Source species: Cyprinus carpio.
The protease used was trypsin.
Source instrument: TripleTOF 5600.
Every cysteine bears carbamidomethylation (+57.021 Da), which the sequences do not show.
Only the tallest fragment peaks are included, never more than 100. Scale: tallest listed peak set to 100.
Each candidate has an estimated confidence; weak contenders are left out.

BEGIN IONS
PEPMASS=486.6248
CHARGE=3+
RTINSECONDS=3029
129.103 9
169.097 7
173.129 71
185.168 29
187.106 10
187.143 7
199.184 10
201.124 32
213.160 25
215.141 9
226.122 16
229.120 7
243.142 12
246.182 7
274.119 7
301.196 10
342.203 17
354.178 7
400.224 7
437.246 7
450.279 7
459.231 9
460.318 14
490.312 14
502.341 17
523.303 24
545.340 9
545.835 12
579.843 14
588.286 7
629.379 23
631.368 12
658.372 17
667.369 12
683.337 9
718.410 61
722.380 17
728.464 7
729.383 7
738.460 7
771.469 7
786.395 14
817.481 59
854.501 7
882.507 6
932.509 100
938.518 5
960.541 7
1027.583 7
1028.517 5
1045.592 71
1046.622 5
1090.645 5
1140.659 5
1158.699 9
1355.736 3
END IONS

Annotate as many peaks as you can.
502.341 is y4 | 718.410 is y6 | 817.481 is y7 | 932.509 is y8 | 1045.592 is y9 | 523.303 is y9++ | 579.843 is y10++ | 629.379 is y11++ | 201.124 is b2 | 129.103 is y1-H2O | 1027.583 is y9-H2O | 1140.659 is y10-H2O | 938.518 is b9-H2O | 173.129 is a2 | 185.168 is internal LV-CO | 213.160 is internal LV | 229.120 is internal LD | 342.203 is internal LLD

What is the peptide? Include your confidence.
1. SLVLLDVSENKLK	very strong

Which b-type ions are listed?
b2.